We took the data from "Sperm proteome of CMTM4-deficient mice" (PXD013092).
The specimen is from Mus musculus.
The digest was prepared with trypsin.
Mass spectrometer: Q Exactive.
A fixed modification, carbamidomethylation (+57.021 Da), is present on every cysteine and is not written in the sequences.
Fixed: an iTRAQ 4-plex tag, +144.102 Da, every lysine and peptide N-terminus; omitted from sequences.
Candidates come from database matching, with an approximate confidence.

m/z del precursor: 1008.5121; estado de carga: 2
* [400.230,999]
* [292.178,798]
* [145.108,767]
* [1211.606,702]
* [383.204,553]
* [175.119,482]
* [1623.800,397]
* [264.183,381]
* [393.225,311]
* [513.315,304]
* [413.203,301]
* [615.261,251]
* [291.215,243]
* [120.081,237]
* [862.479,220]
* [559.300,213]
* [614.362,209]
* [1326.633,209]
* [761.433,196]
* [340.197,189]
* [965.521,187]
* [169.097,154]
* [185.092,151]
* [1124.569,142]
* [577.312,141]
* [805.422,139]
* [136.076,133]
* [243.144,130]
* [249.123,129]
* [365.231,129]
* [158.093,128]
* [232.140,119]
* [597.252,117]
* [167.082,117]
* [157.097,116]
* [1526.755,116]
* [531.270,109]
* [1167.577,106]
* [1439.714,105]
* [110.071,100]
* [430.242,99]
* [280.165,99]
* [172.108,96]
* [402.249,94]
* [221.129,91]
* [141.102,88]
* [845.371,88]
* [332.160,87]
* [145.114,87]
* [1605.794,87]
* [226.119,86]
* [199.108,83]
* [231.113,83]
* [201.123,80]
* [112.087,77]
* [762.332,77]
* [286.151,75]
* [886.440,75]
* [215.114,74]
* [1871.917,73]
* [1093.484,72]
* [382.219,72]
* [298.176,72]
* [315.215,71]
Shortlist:
#1 FTPSLDSDFTFTLPAGR (0.99)
Mods: only the fixed ones; Formula: C90[13C]3H138N21[15N]O28; Precursor mass error: -1.3 ppm; Backbone bonds with an ion: 14 of 16; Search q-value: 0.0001; Residues the ladder does not order: D8-F9, P14-A15
Peak labels: 400.230 y4, 292.178 b1, 145.108 whole tag, 1211.606 y11, 383.204 y4-NH3, 175.119 y1, 1623.800 y15, 264.183 a1, 393.225 b2, 513.315 y5, 413.203 PSLD internal, 615.261 PSLDSD internal, 120.081 Imm-F, 862.479 y8, 559.300 b4-H2O, 614.362 y6, 1326.633 y12, 761.433 y7, 169.097 PA internal, 185.092 PS internal, 1124.569 y10, 577.312 b4, 805.422 b6, 249.123 FT internal, 365.231 a2, 158.093 y1-NH3, 232.140 y2, 167.082 PS-H2O internal, 157.097 PS-CO internal, 1526.755 y14, 1439.714 y13, 280.165 PSL-H2O internal, 221.129 FT-CO internal, 141.102 PA-CO internal, 1605.794 y15-H2O, 226.119 PAG internal, 199.108 TP internal, 231.113 FT-H2O internal, 201.123 SL internal, 112.087 Imm-R-NH3, 286.151 y3-NH3, 215.114 y2-NH3, 382.219 y4-H2O, 298.176 PSL internal